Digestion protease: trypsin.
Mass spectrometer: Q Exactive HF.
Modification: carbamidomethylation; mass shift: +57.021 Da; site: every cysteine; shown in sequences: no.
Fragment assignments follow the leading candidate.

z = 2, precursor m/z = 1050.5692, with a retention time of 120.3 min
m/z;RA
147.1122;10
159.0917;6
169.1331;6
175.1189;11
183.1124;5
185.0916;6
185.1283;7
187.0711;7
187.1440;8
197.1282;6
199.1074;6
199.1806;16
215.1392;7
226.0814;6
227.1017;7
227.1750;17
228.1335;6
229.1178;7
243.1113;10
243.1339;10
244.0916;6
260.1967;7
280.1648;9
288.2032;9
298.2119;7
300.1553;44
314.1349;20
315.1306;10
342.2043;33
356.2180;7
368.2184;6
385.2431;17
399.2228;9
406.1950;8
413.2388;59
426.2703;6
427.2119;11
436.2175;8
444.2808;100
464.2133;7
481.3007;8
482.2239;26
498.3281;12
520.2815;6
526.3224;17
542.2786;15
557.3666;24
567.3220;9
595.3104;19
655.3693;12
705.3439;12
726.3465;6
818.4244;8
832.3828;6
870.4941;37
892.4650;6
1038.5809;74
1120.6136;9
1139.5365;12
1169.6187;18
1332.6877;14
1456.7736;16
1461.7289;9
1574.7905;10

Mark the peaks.
147.1122 y1 +K, 260.1967 y2 +I, 444.2808 y4 +PS, 557.3666 y5 +I, 870.4941 y8 +PTD, 1038.5809 y10 +PA, 1169.6187 y11 +M, 1332.6877 y12 +Y, 1461.7289 y13 +E, 227.1750 b2 +LL, 342.2043 b3 +D, 413.2388 b4 +A, 526.3224 b5 +I, 426.2703 y4-H2O, 655.3693 y6-NH3, 199.1806 a2, 385.2431 a4, 498.3281 a5, 185.0916 int(PS), 185.1283 int(AI), 187.0711 int(DA), 199.1074 int(PT), 215.1392 int(IE-CO), 229.1178 int(LD), 243.1339 int(IE), 298.2119 int(AII), 300.1553 int(LDA), 314.1349 int(PTD), 356.2180 int(IIE), 406.1950 int(IEY), 482.2239 int(PAPTD), 595.3104 int(PAPTDI)

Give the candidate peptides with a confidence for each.
LLDAIIEYMPAPTDIPSIK
Match confidence: 0.99
Other candidates: n/a